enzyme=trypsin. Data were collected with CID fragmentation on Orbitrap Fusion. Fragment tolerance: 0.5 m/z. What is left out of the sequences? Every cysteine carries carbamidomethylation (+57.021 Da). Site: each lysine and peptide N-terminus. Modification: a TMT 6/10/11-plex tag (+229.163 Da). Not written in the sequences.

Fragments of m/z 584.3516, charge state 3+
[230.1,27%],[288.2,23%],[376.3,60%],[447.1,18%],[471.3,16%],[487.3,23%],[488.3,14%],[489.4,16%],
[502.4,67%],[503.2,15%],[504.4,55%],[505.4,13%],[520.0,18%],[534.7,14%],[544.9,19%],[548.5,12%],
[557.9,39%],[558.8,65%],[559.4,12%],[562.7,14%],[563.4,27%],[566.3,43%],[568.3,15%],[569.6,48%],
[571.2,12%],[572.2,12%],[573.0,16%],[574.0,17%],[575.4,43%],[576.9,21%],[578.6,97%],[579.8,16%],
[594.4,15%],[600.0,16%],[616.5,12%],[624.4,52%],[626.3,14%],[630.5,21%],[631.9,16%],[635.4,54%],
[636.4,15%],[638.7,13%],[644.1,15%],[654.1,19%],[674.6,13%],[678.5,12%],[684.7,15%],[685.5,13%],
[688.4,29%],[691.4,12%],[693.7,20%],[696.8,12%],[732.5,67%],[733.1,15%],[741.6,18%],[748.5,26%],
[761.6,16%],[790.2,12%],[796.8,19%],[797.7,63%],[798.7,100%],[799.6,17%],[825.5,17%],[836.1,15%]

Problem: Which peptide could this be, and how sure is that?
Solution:
- RQFLTQLMQK | confident, 98%

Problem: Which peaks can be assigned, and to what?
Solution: 376.3 y1; 504.4 y2; 635.4 y3; 748.5 y4; 489.4 y6²⁺; 502.4 b6²⁺; 558.8 b7²⁺; 624.4 b8²⁺; 688.4 b9²⁺; 578.6 parent-H2O³⁺; 505.4 y2 13C; 636.4 y3 13C